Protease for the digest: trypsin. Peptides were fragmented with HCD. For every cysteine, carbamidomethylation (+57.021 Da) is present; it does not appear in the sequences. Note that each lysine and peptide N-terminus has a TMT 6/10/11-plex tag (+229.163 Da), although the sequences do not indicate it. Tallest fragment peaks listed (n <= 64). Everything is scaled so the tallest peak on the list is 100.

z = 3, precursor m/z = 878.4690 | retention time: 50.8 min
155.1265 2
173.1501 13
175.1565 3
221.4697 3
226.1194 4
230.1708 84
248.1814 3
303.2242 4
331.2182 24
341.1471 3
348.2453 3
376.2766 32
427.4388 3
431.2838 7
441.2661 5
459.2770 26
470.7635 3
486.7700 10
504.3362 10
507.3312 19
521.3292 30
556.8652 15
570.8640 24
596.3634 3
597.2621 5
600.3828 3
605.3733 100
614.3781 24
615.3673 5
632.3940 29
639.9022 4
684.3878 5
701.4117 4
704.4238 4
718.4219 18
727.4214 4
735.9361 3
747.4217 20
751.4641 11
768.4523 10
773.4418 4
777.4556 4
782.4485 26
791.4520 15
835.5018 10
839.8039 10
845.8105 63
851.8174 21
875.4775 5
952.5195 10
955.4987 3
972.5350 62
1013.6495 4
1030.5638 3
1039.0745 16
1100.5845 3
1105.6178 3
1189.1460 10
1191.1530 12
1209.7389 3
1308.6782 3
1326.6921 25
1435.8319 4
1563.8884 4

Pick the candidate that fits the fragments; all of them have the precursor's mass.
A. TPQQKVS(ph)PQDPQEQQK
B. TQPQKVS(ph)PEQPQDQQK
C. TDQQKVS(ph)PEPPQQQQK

Choice B (TQPQKVS(ph)PEQPQDQQK). Series b and y, matched ions: 8 for A, 14 for B and 5 for C.

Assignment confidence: 0.99
Peak identities:
226.1194: QP internal
230.1708: cleaved tag
303.2242: a1
331.2182: b1
341.1471: PQD internal
376.2766: y1
431.2838: a2
441.2661: b2-H2O
459.2770: b2
486.7700: y6²⁺
504.3362: y2
521.3292: b5²⁺
570.8640: b6²⁺
597.2621: PQDQQ internal
605.3733: b7-H3PO4²⁺
615.3673: y3-NH3
632.3940: y3
684.3878: b4
718.4219: b9-H3PO4²⁺
747.4217: y4
782.4485: b10-H3PO4²⁺
845.8105: precursor-H3PO4³⁺
875.4775: y5
952.5195: b13-H3PO4²⁺
955.4987: y6-NH3
972.5350: y6
1039.0745: y14-H3PO4²⁺
1100.5845: y7
1209.7389: b7-H3PO4
1308.6782: y9-H2O
1326.6921: y9
1435.8319: b9-H3PO4
1563.8884: b10-H3PO4